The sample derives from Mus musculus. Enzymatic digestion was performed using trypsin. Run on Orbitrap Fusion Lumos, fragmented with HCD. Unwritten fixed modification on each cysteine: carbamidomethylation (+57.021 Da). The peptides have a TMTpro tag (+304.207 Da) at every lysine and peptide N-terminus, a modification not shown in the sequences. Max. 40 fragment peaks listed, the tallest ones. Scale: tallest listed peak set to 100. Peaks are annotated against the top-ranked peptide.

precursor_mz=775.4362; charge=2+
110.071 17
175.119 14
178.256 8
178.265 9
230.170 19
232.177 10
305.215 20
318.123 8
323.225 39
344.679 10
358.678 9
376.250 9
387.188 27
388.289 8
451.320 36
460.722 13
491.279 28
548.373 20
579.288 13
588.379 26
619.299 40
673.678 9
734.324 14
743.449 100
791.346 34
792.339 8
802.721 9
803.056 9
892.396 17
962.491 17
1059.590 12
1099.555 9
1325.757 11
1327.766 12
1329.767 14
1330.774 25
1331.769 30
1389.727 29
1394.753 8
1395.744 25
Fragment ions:
451.320: y(1)
588.379: y(2)
1059.590: y(6)
376.250: b(1)
491.279: b(2)
962.491: b(6)
1099.555: b(7)
110.071: H immonium
305.215: cleaved tag
Sequence: ADLGDWHK [98%]
Modified residues: only the fixed ones; Monoisotopic mass: 1548.8546 Da; Precursor error: +2.1 ppm; Share of listed intensity explained: 22%; Bonds covered: 4 of 7; Protein match: Titin (Ttn, A2ASS6); Residues: 30084-30091; Stretches of unproven order: L3-W6